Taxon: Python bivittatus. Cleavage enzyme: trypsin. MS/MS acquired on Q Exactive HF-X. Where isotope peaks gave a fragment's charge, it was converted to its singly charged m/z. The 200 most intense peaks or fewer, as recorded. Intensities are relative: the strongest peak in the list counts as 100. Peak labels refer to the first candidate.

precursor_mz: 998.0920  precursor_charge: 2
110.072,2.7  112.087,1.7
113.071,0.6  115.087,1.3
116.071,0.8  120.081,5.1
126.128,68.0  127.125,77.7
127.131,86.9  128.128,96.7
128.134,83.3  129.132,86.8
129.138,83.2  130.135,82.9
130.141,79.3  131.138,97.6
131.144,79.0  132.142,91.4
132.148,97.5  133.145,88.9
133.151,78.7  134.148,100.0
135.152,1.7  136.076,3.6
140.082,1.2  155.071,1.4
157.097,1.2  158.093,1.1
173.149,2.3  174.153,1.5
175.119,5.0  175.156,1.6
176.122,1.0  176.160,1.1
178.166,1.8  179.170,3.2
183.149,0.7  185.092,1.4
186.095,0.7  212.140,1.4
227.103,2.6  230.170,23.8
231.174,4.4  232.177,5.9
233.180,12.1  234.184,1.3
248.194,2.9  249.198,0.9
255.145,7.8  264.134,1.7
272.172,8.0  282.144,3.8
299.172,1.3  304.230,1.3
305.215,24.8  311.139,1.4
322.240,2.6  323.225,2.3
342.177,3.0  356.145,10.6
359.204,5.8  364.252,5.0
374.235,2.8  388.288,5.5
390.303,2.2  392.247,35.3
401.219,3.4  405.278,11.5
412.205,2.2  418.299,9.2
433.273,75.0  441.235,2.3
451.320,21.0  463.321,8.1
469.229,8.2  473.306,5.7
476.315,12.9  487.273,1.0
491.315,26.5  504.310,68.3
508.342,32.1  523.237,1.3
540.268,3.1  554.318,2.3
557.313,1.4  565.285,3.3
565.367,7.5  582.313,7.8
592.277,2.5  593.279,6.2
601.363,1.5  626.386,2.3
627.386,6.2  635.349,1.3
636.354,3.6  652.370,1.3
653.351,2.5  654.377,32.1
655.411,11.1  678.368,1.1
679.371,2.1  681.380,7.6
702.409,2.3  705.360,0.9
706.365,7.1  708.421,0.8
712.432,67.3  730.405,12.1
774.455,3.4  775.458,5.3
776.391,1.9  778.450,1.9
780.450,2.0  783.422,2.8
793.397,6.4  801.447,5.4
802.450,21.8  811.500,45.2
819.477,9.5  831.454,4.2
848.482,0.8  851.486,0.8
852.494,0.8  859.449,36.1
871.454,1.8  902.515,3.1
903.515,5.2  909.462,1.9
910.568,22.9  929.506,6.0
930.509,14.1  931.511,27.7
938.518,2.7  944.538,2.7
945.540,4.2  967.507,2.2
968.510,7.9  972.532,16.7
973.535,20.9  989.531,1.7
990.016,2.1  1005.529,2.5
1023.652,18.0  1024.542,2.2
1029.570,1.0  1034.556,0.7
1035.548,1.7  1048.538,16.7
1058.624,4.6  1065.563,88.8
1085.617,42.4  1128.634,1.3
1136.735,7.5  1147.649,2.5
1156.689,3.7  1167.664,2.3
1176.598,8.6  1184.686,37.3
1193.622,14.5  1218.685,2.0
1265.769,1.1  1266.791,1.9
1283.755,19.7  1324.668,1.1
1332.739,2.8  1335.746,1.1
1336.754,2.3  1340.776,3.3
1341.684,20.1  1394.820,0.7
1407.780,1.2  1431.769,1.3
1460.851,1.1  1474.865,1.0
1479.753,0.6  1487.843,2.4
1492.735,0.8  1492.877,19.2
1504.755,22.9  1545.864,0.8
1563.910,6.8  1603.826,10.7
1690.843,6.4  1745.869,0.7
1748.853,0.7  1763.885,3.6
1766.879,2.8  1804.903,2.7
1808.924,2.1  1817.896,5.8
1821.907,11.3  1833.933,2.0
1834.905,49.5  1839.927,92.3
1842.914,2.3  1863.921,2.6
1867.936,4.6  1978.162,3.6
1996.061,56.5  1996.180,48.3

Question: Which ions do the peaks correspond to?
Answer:
  451.320 y1
  508.342 y2
  655.411 y3
  712.432 y4
  811.500 y5
  910.568 y6
  1023.652 y7
  1136.735 y8
  1265.769 y9
  1394.820 y10
  433.273 b1
  504.310 b2
  601.363 b3
  730.405 b4
  859.449 b5
  972.532 b6
  1085.617 b7
  1184.686 b8
  1283.755 b9
  1340.776 b10
  1487.843 b11
  491.315 y2-NH3
  1167.664 b8-NH3
  405.278 a1
  476.315 a2
  702.409 a4
  831.454 a5
  944.538 a6
  1156.689 a8
  356.145 internal-PEE
  469.229 internal-PEEI
  582.313 internal-PEEIL
  681.380 internal-PEEILV
  120.081 F immonium
  305.215 tag ion
  126.128 tag reporter
  127.125 tag reporter
  127.131 tag reporter
  128.128 tag reporter
  128.134 tag reporter
  129.132 tag reporter
  129.138 tag reporter
  130.135 tag reporter
  130.141 tag reporter
  131.138 tag reporter
  131.144 tag reporter
  132.142 tag reporter
  132.148 tag reporter
  133.145 tag reporter
  133.151 tag reporter
  134.148 tag reporter
  135.152 tag reporter

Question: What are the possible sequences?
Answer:
* (tmtpro)-QAPEEILVVGFGK(tmtpro) [very high, 99%]

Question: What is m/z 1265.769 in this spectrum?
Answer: It is y9 at m/z 1265.769: the last 9 residues (EILVVGFGK), charge 1+.

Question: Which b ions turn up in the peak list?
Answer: b1, b2, b3, b4, b5, b6, b7, b8, b9, b10 and b11.